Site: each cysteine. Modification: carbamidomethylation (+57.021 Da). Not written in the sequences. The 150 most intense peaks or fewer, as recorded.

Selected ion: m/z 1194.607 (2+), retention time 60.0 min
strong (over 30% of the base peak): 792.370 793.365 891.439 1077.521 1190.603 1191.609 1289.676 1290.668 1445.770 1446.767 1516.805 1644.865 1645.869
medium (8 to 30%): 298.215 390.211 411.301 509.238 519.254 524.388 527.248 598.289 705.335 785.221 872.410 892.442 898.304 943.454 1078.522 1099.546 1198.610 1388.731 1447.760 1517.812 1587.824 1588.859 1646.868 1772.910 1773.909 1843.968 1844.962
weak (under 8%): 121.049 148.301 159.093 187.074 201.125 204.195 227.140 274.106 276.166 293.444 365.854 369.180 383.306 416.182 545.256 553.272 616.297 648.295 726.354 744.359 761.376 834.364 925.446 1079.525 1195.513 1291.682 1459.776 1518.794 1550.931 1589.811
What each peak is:
276.166  y2 +TR
390.211  y3 +N
519.254  y4 +E
705.335  y5 +W
792.370  y6 +S
891.439  y7 +V
1077.521  y8 +W
1190.603  y9 +L
1289.676  y10 +V
1388.731  y11 +V
1445.770  y12 +G
1516.805  y13 +A
1587.824  y14 +A
1644.865  y15 +G
1772.910  y16 +Q
1843.968  y17 +A
201.125  b2 +SL
545.256  b6
616.297  b7 +A
744.359  b8 +Q
872.410  b10 +GA
943.454  b11 +A
1099.546  b13 +GV
1198.610  b14 +V
369.180  b4-H2O
527.248  b6-H2O
598.289  b7-H2O
726.354  b8-H2O
925.446  b11-H2O
187.074  internal GE
274.106  internal GES
159.093  Imm-W
892.442  y7 M+1
1078.522  y8 M+1
1079.525  y8 M+2
1191.609  y9 M+1
1290.668  y10 M+1
1291.682  y10 M+2
1446.767  y12 M+1
1447.760  y12 M+2
1517.812  y13 M+1
1645.869  y15 M+1
1646.868  y15 M+2
1773.909  y16 M+1
1844.962  y17 M+1
Top hit: SLGESAAQGAAGVVLWVSWENTR 99%
Modifications: none; Calculated mass: 2387.1870 Da; Matched intensity: 82%; Bond coverage: 17 of 22; Protein: Hyaluronidase-1 (HYAL1, Q12794); Protein positions: 306-328; Species: Homo sapiens

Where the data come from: Species of origin: Homo sapiens. The technique used to fragment the peptides was HCD.